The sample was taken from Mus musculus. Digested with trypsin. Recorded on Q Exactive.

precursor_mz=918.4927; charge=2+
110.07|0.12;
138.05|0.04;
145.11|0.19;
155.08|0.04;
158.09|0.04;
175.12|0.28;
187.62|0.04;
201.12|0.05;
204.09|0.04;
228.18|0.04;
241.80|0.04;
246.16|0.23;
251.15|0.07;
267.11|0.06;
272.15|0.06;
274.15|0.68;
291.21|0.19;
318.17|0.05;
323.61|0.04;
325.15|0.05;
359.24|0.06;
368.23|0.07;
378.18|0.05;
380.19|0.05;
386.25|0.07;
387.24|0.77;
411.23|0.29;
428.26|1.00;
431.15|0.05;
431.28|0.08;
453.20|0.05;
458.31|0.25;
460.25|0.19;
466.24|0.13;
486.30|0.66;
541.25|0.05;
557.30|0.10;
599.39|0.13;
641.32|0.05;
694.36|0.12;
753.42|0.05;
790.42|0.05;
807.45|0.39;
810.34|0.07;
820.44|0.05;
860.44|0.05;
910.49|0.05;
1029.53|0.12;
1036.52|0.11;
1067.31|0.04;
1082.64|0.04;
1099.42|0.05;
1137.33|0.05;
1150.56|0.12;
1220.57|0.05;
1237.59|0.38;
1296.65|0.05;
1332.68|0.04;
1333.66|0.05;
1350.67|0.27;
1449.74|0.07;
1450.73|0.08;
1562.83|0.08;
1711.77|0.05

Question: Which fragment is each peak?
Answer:
  175.12 y(1)+ +R
  428.26 y(4)+ +PGV
  557.30 y(5)+ +E
  694.36 y(6)+ +H
  807.45 y(7)+ +L
  1036.52 y(9)+ +ND
  1150.56 y(10)+ +N
  1237.59 y(11)+ +S
  1350.67 y(12)+ +L
  1449.74 y(13)+ +V
  1562.83 y(14)+ +L
  274.15 b(1)+ +(itraq4)-E
  387.24 b(2)+ +L
  486.30 b(3)+ +V
  599.39 b(4)+ +L
  1029.53 b(8)+
  158.09 y(1)-NH3+
  411.23 y(4)-NH3+
  790.42 y(7)-NH3+
  1220.57 y(11)-NH3+
  1332.68 y(12)-H2O+
  246.16 a(1)+
  359.24 a(2)+
  458.31 a(3)+
  155.08 internal PG
  201.12 internal LS
  251.15 internal LH
  267.11 internal HE
  380.19 internal LHE
  431.15 internal SNND
  110.07 immonium H
  145.11 tag ion
  1450.73 y(13)+ iso1

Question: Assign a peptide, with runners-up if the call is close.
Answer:
#1 (itraq4)-ELVLSNNDLHEPGVR	confident, 99%

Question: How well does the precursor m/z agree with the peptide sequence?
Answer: The m/z calculates to 918.4902, so the error is +2.7 ppm.